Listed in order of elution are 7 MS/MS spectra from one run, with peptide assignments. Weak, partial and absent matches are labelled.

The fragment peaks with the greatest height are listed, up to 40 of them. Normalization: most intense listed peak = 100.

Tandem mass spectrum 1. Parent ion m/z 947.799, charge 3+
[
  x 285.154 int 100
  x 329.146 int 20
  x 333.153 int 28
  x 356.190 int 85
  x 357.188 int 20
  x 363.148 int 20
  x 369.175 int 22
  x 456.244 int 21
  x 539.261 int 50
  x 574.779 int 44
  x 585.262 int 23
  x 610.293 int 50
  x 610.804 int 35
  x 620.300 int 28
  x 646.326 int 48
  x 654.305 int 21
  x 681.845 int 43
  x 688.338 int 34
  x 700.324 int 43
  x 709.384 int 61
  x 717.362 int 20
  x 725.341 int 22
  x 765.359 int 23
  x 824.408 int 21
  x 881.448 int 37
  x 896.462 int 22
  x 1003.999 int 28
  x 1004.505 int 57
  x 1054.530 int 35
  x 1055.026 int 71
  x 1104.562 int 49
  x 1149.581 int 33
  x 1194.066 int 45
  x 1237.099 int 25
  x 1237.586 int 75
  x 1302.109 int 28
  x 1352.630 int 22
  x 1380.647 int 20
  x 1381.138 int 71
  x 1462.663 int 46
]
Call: unknown

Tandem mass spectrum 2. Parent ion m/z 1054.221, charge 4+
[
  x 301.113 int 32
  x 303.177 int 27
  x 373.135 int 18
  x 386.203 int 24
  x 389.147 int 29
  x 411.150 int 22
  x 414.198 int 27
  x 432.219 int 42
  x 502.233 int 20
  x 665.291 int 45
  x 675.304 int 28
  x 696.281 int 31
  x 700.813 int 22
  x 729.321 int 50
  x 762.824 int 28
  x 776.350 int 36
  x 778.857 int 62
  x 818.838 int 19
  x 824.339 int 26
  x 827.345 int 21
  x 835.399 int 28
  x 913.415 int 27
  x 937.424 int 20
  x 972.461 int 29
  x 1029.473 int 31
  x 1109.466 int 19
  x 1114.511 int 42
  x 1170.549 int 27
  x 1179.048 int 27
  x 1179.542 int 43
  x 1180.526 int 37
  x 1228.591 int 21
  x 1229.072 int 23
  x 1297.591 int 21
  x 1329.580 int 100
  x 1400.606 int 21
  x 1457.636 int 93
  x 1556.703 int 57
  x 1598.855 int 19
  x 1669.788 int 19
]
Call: unknown

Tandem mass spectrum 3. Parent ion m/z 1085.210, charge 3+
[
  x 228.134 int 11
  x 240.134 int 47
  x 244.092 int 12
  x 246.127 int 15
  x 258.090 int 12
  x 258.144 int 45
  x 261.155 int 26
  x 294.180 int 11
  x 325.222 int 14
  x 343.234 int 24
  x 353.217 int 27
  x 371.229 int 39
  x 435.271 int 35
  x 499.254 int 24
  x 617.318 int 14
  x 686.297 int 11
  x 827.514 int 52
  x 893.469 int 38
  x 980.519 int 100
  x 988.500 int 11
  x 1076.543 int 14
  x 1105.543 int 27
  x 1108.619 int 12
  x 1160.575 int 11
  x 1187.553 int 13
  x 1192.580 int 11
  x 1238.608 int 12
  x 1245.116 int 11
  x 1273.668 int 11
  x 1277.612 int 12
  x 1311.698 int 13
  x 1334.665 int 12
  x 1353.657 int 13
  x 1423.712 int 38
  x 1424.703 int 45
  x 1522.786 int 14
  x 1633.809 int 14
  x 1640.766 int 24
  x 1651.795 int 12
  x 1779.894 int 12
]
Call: IGSLLTDGNGDGIM[Oxidation]IEQVGEEKPFSVDFLR as its M+1 isotope
Estimated probability: 0.65
Alternative assignments: IGSLLTDGN[Deamidated]GDGIM[Oxidation]IEQVGEEKPFSVDFLR (0.20)
Identified fragments, assuming the first:
[
  x 228.134 int 11 ann internal-QV
  x 240.134 int 47 ann b3-H2O
  x 244.092 int 12 ann ?
  x 246.127 int 15 ann ?
  x 258.090 int 12 ann ?
  x 258.144 int 45 ann b3
  x 261.155 int 26 ann ?
  x 294.180 int 11 ann ?
  x 325.222 int 14 ann ?
  x 343.234 int 24 ann a4
  x 353.217 int 27 ann b4-H2O
  x 371.229 int 39 ann b4
  x 435.271 int 35 ann y3
  x 499.254 int 24 ann ?
  x 617.318 int 14 ann ?
  x 686.297 int 11 ann ?
  x 827.514 int 52 ann ?
  x 893.469 int 38 ann ?
  x 980.519 int 100 ann y8
  x 988.500 int 11 ann ?
  x 1076.543 int 14 ann ?
  x 1105.543 int 27 ann ?
  x 1108.619 int 12 ann y9
  x 1160.575 int 11 ann ?
  x 1187.553 int 13 ann ?
  x 1192.580 int 11 ann ?
  x 1238.608 int 12 ann ?
  x 1245.116 int 11 ann ?
  x 1273.668 int 11 ann ?
  x 1277.612 int 12 ann ?
  x 1311.698 int 13 ann ?
  x 1334.665 int 12 ann ?
  x 1353.657 int 13 ann ?
  x 1423.712 int 38 ann y12
  x 1424.703 int 45 ann y12 iso1
  x 1522.786 int 14 ann y13
  x 1633.809 int 14 ann y14-NH3
  x 1640.766 int 24 ann ?
  x 1651.795 int 12 ann ?
  x 1779.894 int 12 ann y15
]

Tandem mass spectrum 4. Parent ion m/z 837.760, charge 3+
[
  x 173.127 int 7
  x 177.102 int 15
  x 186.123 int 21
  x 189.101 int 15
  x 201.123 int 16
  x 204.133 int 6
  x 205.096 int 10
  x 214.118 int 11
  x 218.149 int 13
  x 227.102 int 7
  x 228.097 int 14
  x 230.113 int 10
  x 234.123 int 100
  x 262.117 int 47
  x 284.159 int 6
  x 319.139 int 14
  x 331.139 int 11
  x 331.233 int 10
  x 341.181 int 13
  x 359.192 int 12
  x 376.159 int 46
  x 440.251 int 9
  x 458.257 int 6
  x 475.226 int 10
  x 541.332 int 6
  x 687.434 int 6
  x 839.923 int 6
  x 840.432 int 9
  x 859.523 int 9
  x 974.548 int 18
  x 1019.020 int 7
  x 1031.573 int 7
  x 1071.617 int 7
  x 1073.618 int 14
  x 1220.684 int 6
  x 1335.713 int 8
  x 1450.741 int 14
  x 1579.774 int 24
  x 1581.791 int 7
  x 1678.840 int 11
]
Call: [Carbamidomethyl]-GFNVGTSLVEDDFVDTAKEVLAK
Estimated probability: 0.75
Identified fragments:
[
  x 173.127 int 7 ann ?
  x 177.102 int 15 ann ?
  x 186.123 int 21 ann internal-NV-CO
  x 189.101 int 15 ann ?
  x 201.123 int 16 ann y2-NH3
  x 204.133 int 6 ann ?
  x 205.096 int 10 ann ?
  x 214.118 int 11 ann internal-NV
  x 218.149 int 13 ann y2
  x 227.102 int 7 ann ?
  x 228.097 int 14 ann ?
  x 230.113 int 10 ann ?
  x 234.123 int 100 ann a2
  x 262.117 int 47 ann b2
  x 284.159 int 6 ann ?
  x 319.139 int 14 ann ?
  x 331.139 int 11 ann ?
  x 331.233 int 10 ann y3
  x 341.181 int 13 ann ?
  x 359.192 int 12 ann internal-GTSL
  x 376.159 int 46 ann b3
  x 440.251 int 9 ann ?
  x 458.257 int 6 ann ?
  x 475.226 int 10 ann b4
  x 541.332 int 6 ann y5-H2O
  x 687.434 int 6 ann y6
  x 839.923 int 6 ann y15²⁺
  x 840.432 int 9 ann y15²⁺ iso1
  x 859.523 int 9 ann y8
  x 974.548 int 18 ann y9
  x 1019.020 int 7 ann y19²⁺
  x 1031.573 int 7 ann ?
  x 1071.617 int 7 ann ?
  x 1073.618 int 14 ann y10
  x 1220.684 int 6 ann y11
  x 1335.713 int 8 ann y12
  x 1450.741 int 14 ann y13
  x 1579.774 int 24 ann y14
  x 1581.791 int 7 ann ?
  x 1678.840 int 11 ann y15
]

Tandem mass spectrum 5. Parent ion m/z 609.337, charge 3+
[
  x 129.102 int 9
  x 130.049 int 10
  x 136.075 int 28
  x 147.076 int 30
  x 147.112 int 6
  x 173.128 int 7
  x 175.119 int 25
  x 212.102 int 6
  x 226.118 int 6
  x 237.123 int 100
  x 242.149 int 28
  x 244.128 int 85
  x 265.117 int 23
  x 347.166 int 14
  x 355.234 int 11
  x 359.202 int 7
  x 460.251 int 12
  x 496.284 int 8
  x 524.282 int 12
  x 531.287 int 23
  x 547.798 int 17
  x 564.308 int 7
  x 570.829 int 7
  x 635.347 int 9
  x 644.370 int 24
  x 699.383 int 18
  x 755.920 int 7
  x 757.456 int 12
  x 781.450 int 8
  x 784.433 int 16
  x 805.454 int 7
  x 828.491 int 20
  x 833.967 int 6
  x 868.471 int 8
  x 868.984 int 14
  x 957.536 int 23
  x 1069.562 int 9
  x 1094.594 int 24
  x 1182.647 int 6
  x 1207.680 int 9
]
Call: TYLQIIHEAILALGDR
Estimated probability: 0.90
Identified fragments:
[
  x 129.102 int 9 ann ?
  x 130.049 int 10 ann ?
  x 136.075 int 28 ann imm. Y
  x 147.076 int 30 ann ?
  x 147.112 int 6 ann ?
  x 173.128 int 7 ann ?
  x 175.119 int 25 ann y1
  x 212.102 int 6 ann ?
  x 226.118 int 6 ann ?
  x 237.123 int 100 ann a2
  x 242.149 int 28 ann internal-LQ
  x 244.128 int 85 ann ?
  x 265.117 int 23 ann b2
  x 347.166 int 14 ann y3
  x 355.234 int 11 ann internal-LQI
  x 359.202 int 7 ann ?
  x 460.251 int 12 ann y4
  x 496.284 int 8 ann ?
  x 524.282 int 12 ann ?
  x 531.287 int 23 ann y5
  x 547.798 int 17 ann y10²⁺
  x 564.308 int 7 ann ?
  x 570.829 int 7 ann ?
  x 635.347 int 9 ann ?
  x 644.370 int 24 ann y6
  x 699.383 int 18 ann ?
  x 755.920 int 7 ann ?
  x 757.456 int 12 ann y7
  x 781.450 int 8 ann y14²⁺
  x 784.433 int 16 ann ?
  x 805.454 int 7 ann ?
  x 828.491 int 20 ann y8
  x 833.967 int 6 ann ?
  x 868.471 int 8 ann ?
  x 868.984 int 14 ann ?
  x 957.536 int 23 ann y9
  x 1069.562 int 9 ann b9
  x 1094.594 int 24 ann y10
  x 1182.647 int 6 ann b10
  x 1207.680 int 9 ann y11
]

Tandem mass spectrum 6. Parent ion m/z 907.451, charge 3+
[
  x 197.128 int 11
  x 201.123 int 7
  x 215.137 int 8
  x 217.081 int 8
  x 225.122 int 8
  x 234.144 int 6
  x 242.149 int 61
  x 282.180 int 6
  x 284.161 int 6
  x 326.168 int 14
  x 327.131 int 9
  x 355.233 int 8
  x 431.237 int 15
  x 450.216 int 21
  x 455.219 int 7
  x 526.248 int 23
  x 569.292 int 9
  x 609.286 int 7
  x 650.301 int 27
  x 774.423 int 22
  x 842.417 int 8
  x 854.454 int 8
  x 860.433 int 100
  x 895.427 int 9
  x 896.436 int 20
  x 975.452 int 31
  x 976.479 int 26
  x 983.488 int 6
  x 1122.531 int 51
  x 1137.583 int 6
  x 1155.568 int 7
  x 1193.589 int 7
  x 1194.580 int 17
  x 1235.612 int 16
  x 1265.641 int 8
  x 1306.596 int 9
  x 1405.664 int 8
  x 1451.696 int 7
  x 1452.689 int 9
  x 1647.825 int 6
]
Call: LQISSPVEEATLSEIFDPLAEDTSK as its M+1 isotope
Estimated probability: 0.90
Identified fragments:
[
  x 197.128 int 11 ann internal-PV
  x 201.123 int 7 ann internal-IS
  x 215.137 int 8 ann internal-TL
  x 217.081 int 8 ann internal-SE
  x 225.122 int 8 ann b2-NH3
  x 234.144 int 6 ann y2
  x 242.149 int 61 ann b2
  x 282.180 int 6 ann internal-PLA
  x 284.161 int 6 ann internal-SPV
  x 326.168 int 14 ann internal-PVE
  x 327.131 int 9 ann ?
  x 355.233 int 8 ann b3
  x 431.237 int 15 ann ?
  x 450.216 int 21 ann y4
  x 455.219 int 7 ann ?
  x 526.248 int 23 ann internal-PVEEA
  x 569.292 int 9 ann ?
  x 609.286 int 7 ann ?
  x 650.301 int 27 ann y6
  x 774.423 int 22 ann ?
  x 842.417 int 8 ann y8-H2O
  x 854.454 int 8 ann b8
  x 860.433 int 100 ann y8
  x 895.427 int 9 ann ?
  x 896.436 int 20 ann ?
  x 975.452 int 31 ann y9
  x 976.479 int 26 ann ?
  x 983.488 int 6 ann b9
  x 1122.531 int 51 ann y10
  x 1137.583 int 6 ann b11-H2O
  x 1155.568 int 7 ann b11
  x 1193.589 int 7 ann ?
  x 1194.580 int 17 ann ?
  x 1235.612 int 16 ann y11
  x 1265.641 int 8 ann ?
  x 1306.596 int 9 ann ?
  x 1405.664 int 8 ann ?
  x 1451.696 int 7 ann y13
  x 1452.689 int 9 ann y13 iso1
  x 1647.825 int 6 ann y15-H2O
]

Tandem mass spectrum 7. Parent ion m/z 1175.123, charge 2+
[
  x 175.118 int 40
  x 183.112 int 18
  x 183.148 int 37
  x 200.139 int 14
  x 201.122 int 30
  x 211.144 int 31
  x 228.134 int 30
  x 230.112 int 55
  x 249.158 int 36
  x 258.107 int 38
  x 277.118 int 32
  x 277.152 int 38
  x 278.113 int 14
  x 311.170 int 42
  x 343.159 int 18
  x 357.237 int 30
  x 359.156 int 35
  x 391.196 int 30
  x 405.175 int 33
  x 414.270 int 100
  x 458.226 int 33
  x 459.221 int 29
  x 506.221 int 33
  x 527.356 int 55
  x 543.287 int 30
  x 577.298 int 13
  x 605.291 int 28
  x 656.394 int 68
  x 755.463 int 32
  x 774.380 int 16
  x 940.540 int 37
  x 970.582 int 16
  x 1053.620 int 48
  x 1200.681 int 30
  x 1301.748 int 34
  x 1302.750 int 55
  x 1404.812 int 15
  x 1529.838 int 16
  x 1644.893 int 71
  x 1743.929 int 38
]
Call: VTQEFVDDLTFLNAVEIGPLK as its M+1 isotope
Estimated probability: 0.99
Identified fragments:
[
  x 175.118 int 40 ann ?
  x 183.112 int 18 ann b2-H2O
  x 183.148 int 37 ann internal-PL-CO
  x 200.139 int 14 ann internal-LN-CO
  x 201.122 int 30 ann b2
  x 211.144 int 31 ann internal-PL
  x 228.134 int 30 ann internal-LN
  x 230.112 int 55 ann internal-TQ
  x 249.158 int 36 ann ?
  x 258.107 int 38 ann internal-QE
  x 277.118 int 32 ann internal-EF
  x 277.152 int 38 ann ?
  x 278.113 int 14 ann ?
  x 311.170 int 42 ann b3-H2O
  x 343.159 int 18 ann ?
  x 357.237 int 30 ann ?
  x 359.156 int 35 ann internal-TQE
  x 391.196 int 30 ann ?
  x 405.175 int 33 ann internal-QEF
  x 414.270 int 100 ann y4
  x 458.226 int 33 ann b4
  x 459.221 int 29 ann ?
  x 506.221 int 33 ann internal-TQEF
  x 527.356 int 55 ann y5
  x 543.287 int 30 ann ?
  x 577.298 int 13 ann a5
  x 605.291 int 28 ann b5
  x 656.394 int 68 ann y6
  x 755.463 int 32 ann y7
  x 774.380 int 16 ann ?
  x 940.540 int 37 ann y9
  x 970.582 int 16 ann ?
  x 1053.620 int 48 ann y10
  x 1200.681 int 30 ann y11
  x 1301.748 int 34 ann y12
  x 1302.750 int 55 ann y12 iso1
  x 1404.812 int 15 ann ?
  x 1529.838 int 16 ann y14
  x 1644.893 int 71 ann y15
  x 1743.929 int 38 ann y16
]

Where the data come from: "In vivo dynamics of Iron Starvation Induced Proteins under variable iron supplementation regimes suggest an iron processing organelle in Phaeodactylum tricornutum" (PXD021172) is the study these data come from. Sample species: Phaeodactylum tricornutum. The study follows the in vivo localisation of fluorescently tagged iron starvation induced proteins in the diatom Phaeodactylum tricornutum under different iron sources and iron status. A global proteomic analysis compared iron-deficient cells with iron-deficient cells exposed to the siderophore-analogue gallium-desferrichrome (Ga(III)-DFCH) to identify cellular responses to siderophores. Digestion: trypsin. MS used: Q Exactive Plus.